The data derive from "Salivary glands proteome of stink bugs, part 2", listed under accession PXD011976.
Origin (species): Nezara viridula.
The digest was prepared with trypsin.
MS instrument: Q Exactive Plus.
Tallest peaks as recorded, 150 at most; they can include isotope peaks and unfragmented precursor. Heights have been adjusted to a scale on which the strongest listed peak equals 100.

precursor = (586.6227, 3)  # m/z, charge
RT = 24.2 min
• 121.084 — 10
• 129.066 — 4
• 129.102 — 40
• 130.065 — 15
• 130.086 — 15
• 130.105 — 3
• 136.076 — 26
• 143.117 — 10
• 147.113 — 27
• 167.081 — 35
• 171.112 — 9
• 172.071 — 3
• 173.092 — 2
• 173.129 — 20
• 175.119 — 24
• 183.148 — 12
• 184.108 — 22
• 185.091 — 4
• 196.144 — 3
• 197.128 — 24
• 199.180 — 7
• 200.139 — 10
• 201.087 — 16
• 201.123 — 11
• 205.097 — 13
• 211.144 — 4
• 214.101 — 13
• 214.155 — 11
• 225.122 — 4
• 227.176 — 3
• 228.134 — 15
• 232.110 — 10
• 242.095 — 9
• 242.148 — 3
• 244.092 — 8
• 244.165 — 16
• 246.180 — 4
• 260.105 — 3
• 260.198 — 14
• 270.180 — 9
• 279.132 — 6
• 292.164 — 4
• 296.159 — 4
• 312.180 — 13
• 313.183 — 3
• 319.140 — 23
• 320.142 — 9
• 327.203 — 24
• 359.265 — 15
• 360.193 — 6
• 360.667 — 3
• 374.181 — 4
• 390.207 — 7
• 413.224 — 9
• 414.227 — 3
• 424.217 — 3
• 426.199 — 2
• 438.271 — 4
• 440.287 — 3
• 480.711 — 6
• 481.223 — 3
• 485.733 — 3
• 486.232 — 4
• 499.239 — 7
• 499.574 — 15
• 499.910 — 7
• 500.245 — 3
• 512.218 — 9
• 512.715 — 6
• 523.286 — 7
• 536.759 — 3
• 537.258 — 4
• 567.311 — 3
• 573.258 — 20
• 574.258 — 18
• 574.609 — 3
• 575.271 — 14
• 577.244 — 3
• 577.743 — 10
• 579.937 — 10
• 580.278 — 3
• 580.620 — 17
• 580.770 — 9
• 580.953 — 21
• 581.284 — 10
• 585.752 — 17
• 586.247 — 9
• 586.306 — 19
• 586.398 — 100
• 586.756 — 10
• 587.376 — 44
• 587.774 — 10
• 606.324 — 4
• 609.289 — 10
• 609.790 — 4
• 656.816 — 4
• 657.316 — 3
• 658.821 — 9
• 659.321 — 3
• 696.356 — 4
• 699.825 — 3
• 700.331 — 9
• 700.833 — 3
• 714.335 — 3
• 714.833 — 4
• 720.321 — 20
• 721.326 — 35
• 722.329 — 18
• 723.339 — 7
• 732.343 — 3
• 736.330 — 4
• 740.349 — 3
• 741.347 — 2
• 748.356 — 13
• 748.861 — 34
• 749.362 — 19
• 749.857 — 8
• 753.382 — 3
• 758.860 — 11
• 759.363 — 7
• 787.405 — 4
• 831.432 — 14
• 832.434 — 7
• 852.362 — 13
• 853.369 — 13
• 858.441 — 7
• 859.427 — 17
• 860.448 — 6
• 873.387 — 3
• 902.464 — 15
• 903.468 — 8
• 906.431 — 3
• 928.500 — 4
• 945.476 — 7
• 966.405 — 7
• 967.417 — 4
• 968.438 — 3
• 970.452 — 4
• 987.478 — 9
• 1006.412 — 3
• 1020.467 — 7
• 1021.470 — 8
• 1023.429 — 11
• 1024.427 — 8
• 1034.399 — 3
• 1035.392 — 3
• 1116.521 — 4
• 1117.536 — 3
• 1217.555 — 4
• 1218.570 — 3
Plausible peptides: {"QLAEVTEQYEEYKK": 0.99}
Formula: C78H120N18O28
Calculated monoisotopic mass: 1756.8519 Da
Explained intensity: 20%
From protein: Nucleoprotein TPR (NEZAVI_LOCUS8676, A0A9P0MNP3)
Species: Nezara viridula
Fragment matches: 129.10: y1-H2O+, 130.09: y1-NH3+, 130.11: y1-H2O+ iso1, 136.08: Imm-Y, 147.11: y1+, 214.16: a2+, 225.12: b2-NH3+, 242.15: b2+, 296.16: b3-NH3+, 424.22: b4-H2O+, 438.27: y3+, 485.73: y7-NH3++, 486.23: y7-NH3++ iso1, 523.29: b5-H2O+, 567.31: y4+, 580.62: precursor-H2O+++, 580.95: precursor-NH3+++, 581.28: precursor-NH3+++ iso1, 609.29: y9++, 609.79: y9++ iso1, 658.82: y10++, 659.32: y10++ iso1, 696.36: y5+, 714.34: y11-H2O++, 714.83: y11-NH3++, 753.38: b7-H2O+, 758.86: y12++, 759.36: y12++ iso1, 859.43: y6+, 970.45: y7-NH3+, 987.48: y7+, 1116.52: y8+